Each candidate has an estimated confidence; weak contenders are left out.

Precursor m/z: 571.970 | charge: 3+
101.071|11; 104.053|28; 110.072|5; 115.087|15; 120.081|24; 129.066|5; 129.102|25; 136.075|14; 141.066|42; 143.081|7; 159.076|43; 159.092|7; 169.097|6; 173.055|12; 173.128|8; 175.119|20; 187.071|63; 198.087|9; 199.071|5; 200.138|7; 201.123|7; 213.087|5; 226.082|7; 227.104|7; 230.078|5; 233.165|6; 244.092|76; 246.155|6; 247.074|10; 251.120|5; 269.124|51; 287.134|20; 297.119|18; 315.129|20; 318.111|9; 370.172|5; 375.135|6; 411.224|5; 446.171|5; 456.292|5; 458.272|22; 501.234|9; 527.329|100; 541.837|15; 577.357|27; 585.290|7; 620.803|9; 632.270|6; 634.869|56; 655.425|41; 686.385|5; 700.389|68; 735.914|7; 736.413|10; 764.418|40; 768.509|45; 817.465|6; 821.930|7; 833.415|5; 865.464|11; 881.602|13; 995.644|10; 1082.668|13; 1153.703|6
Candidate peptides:
1. ADGAMDASNLLKPALAR [99%]
Calculated monoisotopic mass: 1712.8880 Da | Intensity explained: 70% | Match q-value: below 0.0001 | Observed mass: 1712.888 Da | Residues whose order the peaks leave open: N9-L10, P13-L15
Peaks accounted for:
101.071|11 int. GA-CO; 104.053|28 imm. M; 110.072|5 unassigned; 115.087|15 unassigned; 120.081|24 unassigned; 129.066|5 int. GA; 129.102|25 unassigned; 136.075|14 unassigned; 141.066|42 unassigned; 143.081|7 unassigned; 159.076|43 a2; 159.092|7 unassigned; 169.097|6 int. PA; 173.055|12 int. DG; 173.128|8 unassigned; 175.119|20 y1; 187.071|63 b2; 198.087|9 unassigned; 199.071|5 unassigned; 200.138|7 unassigned; 201.123|7 unassigned; 213.087|5 unassigned; 226.082|7 b3-H2O; 227.104|7 unassigned; 230.078|5 unassigned; 233.165|6 unassigned; 244.092|76 b3; 246.155|6 y2; 247.074|10 int. MD; 251.120|5 unassigned; 269.124|51 unassigned; 287.134|20 a4; 297.119|18 b4-H2O; 315.129|20 b4; 318.111|9 int. AMD; 370.172|5 unassigned; 375.135|6 int. DGAM; 411.224|5 unassigned; 446.171|5 b5; 456.292|5 unassigned; 458.272|22 unassigned; 501.234|9 unassigned; 527.329|100 y5; 541.837|15 y10^2+; 577.357|27 y11^2+; 585.290|7 b12-H2O^2+; 620.803|9 unassigned; 632.270|6 unassigned; 634.869|56 y12^2+; 655.425|41 y6; 686.385|5 unassigned; 700.389|68 y13^2+; 735.914|7 y14^2+; 736.413|10 y14^2+ isotope; 764.418|40 y15^2+; 768.509|45 y7; 817.465|6 unassigned; 821.930|7 y16^2+; 833.415|5 unassigned; 865.464|11 unassigned; 881.602|13 unassigned; 995.644|10 y9; 1082.668|13 y10; 1153.703|6 y11

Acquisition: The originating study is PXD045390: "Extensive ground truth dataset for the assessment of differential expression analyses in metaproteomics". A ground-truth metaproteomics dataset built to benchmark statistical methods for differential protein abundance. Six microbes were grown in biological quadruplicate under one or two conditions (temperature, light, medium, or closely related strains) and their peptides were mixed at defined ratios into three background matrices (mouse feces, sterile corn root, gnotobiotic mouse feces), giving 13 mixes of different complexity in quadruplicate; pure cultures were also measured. Digestion: trypsin. Data were collected with HCD fragmentation on Orbitrap Exploris 480.